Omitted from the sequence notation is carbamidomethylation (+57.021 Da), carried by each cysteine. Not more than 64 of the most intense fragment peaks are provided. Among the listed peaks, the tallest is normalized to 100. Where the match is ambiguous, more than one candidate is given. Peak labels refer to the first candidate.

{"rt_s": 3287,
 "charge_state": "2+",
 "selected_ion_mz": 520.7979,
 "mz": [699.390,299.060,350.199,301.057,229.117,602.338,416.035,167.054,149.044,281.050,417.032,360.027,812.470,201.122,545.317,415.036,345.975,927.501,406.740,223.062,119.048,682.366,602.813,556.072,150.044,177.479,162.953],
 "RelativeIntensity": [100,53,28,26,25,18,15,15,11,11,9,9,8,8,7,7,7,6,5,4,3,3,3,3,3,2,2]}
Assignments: a2 = 201.12; b2 = 229.12; y6(2+) = 350.20; y7(2+) = 406.74; y4 = 545.32; y5 = 602.34; y6 = 699.39; y7 = 812.47; y8 = 927.50
Top candidate: IDIPGWLAR
Match probability: 99%
Competing matches: n/a
Mods: none
Formula: C49H77N13O12
Error: -0.2 ppm
Bonds covered: 5 of 8
Observed mass: 1039.581 Da
Order not shown by the fragments: W6-R9

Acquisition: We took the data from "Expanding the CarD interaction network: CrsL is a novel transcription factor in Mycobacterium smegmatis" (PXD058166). Derived from Mycolicibacterium smegmatis. Anti-FLAG M2 resin immunoprecipitation from lysates, elution with 3x FLAG peptide, tryptic digestion; nanoLC on Acclaim PepMap100 50 cm column coupled to Orbitrap Fusion Lumos, label-free. Conditions of this sample: material: cells; genotype: CarD-FLAG; treatment: anhydrotetracycline induction; dose: 1 ng/mL anhydrotetracycline; time: stationary phase (24 h); medium: Middlebrook 7H9 with 0.2% glycerol and 0.05% Tween 80; extract: anti-FLAG immunoprecipitation eluate. The peptides result from digestion with trypsin. MS/MS on Orbitrap Fusion Lumos, fragmentation by HCD.